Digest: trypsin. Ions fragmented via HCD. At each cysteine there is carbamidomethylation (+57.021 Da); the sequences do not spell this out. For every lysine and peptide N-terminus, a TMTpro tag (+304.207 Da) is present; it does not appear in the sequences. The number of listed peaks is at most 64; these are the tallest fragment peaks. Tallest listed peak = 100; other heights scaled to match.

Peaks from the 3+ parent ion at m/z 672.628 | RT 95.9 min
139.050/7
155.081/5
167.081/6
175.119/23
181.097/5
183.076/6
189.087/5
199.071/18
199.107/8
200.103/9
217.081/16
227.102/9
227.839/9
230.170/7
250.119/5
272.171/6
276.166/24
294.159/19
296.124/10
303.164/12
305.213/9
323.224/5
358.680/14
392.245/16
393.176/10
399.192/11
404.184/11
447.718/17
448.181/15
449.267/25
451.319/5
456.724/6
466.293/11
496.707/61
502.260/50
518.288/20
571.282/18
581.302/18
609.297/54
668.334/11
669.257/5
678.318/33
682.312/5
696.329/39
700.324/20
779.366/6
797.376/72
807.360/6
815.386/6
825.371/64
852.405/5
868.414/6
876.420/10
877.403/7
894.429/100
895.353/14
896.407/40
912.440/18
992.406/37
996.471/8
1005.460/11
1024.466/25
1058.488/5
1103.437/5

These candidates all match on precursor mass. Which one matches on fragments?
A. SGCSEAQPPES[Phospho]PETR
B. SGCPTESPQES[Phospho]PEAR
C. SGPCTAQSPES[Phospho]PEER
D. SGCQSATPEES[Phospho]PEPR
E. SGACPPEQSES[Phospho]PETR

Pick A, SGCSEAQPPES[Phospho]PETR. The b and y ion matches total 15 for A, 4 for B, 3 for C, 6 for D and 6 for E.

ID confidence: almost certain
Marked peaks:
175.12: y1
189.09: int. SE-CO
199.07: int. SE-H2O
199.11: int. PE-CO
200.10: int. AQ
217.08: int. SE
227.10: int. PE
276.17: y2
305.21: tag ion
392.25: b1
399.19: y7-H3PO4^2+
447.72: y8-H3PO4^2+
448.18: y7^2+
449.27: b2
496.71: y8^2+
502.26: y4
571.28: y5-H3PO4
581.30: a3
609.30: b3
668.33: a4
669.26: y5
678.32: b4-H2O
696.33: b4
700.32: y6-H3PO4
797.38: y7-H3PO4
807.36: b5-H2O
825.37: b5
868.41: a6
894.43: y8-H3PO4
895.35: y7
896.41: b6
992.41: y8
996.47: a7
1024.47: b7
1103.44: y9-NH3